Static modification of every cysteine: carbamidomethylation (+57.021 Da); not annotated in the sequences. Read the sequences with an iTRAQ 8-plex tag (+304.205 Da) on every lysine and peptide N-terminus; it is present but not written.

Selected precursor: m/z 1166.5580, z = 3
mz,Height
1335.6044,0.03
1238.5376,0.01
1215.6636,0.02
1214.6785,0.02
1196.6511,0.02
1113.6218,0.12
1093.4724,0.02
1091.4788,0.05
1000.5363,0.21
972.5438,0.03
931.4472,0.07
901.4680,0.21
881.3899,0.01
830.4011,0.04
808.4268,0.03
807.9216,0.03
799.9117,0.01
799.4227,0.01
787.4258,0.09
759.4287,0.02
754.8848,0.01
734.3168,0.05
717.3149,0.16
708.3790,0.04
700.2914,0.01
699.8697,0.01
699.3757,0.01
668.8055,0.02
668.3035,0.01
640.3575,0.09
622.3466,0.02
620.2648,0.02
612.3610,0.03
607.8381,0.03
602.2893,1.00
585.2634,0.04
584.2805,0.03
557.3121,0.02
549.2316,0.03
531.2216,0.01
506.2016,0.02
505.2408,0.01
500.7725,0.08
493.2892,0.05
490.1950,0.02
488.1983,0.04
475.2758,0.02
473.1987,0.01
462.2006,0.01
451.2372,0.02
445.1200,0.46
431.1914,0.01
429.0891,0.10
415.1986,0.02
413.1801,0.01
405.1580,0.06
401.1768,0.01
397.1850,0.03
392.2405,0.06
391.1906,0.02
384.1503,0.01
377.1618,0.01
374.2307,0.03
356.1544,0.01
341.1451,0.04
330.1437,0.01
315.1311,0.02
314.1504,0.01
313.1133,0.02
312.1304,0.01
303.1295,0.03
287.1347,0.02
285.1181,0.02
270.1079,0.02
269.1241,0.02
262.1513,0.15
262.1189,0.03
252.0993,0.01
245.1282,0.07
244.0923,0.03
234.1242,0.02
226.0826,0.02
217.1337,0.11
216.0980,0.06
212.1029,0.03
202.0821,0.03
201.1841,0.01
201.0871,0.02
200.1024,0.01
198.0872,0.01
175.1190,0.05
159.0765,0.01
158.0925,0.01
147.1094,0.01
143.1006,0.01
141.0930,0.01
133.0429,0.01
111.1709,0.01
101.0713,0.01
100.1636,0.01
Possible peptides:
1. STFFNVLTNSQASAENFPFCTIDPNESR - 99%
Chemical formula: C146[13C]7H229N40[15N]O51S
Calculated mass: 3496.6512 Da
Precursor mass error: +0.3 ppm
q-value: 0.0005
Order not fixed by the main ion series: N9-F17
Fragment matches:
imm. Q	101.07
imm. C(cam)	133.04
y1-NH3	158.09
int. AS	159.08
y1	175.12
int. TN-H2O	198.09
int. QA	200.10
int. AE	201.09
int. NS	202.08
int. PN	212.10
int. TN	216.10
int. EN-H2O	226.08
int. FN-CO	234.12
int. EN	244.09
y2-NH3	245.13
int. FN	262.12
y2	262.15
int. SQA-H2O	269.12
int. TNS-H2O	285.12
int. SQA	287.13
int. TNS	303.13
int. NSQ-H2O	312.13
int. AEN	315.13
int. NSQ	330.14
int. PNE	341.15
y3	391.19
b1	392.24
int. NSQA	401.18
int. PFC	405.16
int. TNSQ	431.19
int. AENF	462.20
b2-H2O	475.28
int. CTID	490.20
b2	493.29
y4	505.24
int. PFCT	506.20
y5-H2O	584.28
y5-NH3	585.26
y5	602.29
a3	612.36
b3-H2O	622.35
b3	640.36
y11++	668.30
y11++ iso1	668.81
y6-NH3	700.29
y6	717.31
int. PFCTID	734.32
a4	759.43
b4	787.43
y7	830.40
b5	901.47
y8	931.45
a6	972.54
b6	1000.54
y9	1091.48
b7	1113.62
b8-H2O	1196.65
b8	1214.68
b8 iso1	1215.66
y10	1238.54
y11	1335.60

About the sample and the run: The sample was taken from Rattus rattus. Enzyme: trypsin. The measurements used LTQ Orbitrap Velos as the mass spectrometer and HCD for fragmentation.